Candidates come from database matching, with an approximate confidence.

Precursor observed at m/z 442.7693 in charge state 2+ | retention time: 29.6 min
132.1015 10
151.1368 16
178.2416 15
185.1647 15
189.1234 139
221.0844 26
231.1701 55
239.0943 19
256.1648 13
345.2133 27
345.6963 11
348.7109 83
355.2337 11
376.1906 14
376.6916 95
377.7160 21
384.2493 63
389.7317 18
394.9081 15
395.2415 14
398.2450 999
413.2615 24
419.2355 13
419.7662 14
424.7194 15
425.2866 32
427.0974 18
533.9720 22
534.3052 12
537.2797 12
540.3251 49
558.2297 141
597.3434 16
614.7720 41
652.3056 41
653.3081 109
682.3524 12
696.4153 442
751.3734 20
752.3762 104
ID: NRAVVGVVA
How sure: 0.99
Modified residues: none
Molecular formula: C38H69N13O11
Precursor error: +0.1 ppm
Share of listed intensity explained: 64%
Bonds covered: 4 of 8
Taxon: Homo sapiens
Fragment ions: 189.1234 = y2 | 345.2133 = y4 | 540.3251 = b5 | 597.3434 = b6 | 696.4153 = b7 | 348.7109 = b7^2 | 398.2450 = b8^2 | 389.7317 = b8-17^2 | 256.1648 = int VVG | 355.2337 = int VVGV

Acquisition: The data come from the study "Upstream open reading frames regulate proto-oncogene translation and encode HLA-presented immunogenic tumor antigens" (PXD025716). The sample was prepared from Homo sapiens. No protease step here; the peptides were measured undigested. Ions fragmented via CID.